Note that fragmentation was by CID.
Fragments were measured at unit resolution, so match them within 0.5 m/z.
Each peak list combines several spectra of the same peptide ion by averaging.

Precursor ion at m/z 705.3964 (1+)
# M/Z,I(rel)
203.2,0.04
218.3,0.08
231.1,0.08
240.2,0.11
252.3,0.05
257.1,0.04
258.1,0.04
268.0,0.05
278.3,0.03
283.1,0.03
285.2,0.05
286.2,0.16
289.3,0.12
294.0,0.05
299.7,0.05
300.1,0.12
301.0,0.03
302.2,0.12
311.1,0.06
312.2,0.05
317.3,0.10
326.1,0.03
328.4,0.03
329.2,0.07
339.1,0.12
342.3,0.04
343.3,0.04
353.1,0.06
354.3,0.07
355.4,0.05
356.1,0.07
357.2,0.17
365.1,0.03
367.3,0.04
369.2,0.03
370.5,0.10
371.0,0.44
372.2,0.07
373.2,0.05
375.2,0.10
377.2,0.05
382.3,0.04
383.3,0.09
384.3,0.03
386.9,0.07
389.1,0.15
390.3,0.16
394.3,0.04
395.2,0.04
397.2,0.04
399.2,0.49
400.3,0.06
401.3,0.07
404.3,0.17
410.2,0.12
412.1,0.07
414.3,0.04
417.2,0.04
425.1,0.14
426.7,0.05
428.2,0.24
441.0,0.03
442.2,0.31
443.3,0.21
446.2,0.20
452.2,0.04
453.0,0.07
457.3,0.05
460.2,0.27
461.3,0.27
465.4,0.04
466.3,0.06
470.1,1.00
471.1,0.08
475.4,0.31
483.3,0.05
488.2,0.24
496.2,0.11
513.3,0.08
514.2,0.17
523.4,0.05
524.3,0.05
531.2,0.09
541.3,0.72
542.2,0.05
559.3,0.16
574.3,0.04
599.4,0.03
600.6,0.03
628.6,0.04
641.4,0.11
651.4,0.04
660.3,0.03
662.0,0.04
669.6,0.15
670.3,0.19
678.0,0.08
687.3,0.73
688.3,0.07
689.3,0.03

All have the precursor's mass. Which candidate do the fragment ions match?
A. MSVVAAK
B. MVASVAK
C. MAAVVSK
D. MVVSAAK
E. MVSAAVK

B - MVASVAK. In terms of matched b and y ions, the counts are 6 for A, 10 for B, 4 for C, 8 for D and 7 for E.

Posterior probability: 0.99
Fragment annotation:
- 231.1: b2
- 302.2: b3
- 317.3: y3
- 371.0: b4-18
- 389.1: b4
- 404.3: y4
- 460.2: a5
- 470.1: b5-18
- 471.1: b5-18 13C
- 475.4: y5
- 488.2: b5
- 541.3: b6-18
- 542.2: b6-18 13C
- 559.3: b6
- 687.3: p-18